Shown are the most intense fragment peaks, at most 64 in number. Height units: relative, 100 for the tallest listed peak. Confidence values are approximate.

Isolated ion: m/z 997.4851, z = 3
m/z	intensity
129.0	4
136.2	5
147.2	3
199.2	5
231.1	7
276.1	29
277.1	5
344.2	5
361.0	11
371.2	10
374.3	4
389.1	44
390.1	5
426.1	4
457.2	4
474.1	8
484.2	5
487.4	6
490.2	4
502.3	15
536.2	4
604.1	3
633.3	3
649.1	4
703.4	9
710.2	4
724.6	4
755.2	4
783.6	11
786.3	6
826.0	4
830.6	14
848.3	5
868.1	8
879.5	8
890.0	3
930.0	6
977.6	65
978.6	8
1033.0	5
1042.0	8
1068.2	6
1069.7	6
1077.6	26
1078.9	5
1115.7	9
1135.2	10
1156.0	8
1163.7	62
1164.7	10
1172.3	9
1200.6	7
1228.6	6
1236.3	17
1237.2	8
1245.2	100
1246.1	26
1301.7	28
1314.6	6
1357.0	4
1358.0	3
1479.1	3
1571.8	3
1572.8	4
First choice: SGMLIYGDAEPVADEKNPREDSEINIK (99%)
Mods: none | Molecular formula: C127H204N34O47S | Cleavages seen: 16 of 26 | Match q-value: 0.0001 | From protein: Mitotic deacetylase-associated SANT domain protein isoform X1 (mideas.L, A0A8J0TLL8) | Position in protein: 852-878 | Organism: Xenopus laevis | Measured neutral mass: 2989.433 Da
Ion assignments:
129.0 → y1-H2O
136.2 → Imm-Y
147.2 → y1
276.1 → b3
371.2 → b4-H2O
374.3 → y3
389.1 → b4
390.1 → b4 isotope
484.2 → b5-H2O
487.4 → y4
502.3 → b5
703.4 → y6
786.3 → y13^2+
830.6 → y22^3+ or b16-NH3^2+
879.5 → y15^2+
977.6 → y17^2+
1033.0 → y18-H2O^2+
1042.0 → y18^2+
1077.6 → y19^2+
1135.2 → y20^2+
1163.7 → y21^2+
1200.6 → y10
1236.3 → y22-H2O^2+
1245.2 → y22^2+
1301.7 → y23^2+
1314.6 → y11
1571.8 → y13
1572.8 → y13 isotope

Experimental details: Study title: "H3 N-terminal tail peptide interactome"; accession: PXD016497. Organism: Xenopus laevis. Experimental condition: material: egg extract; extract: biotinylated H3.3 N-terminal tail peptide pull-down, streptavidin beads. Protease for the digest: trypsin. Precursors were fragmented using HCD; instrument: Orbitrap Fusion. Low-resolution MS/MS; allow 0.5 m/z on fragment masses.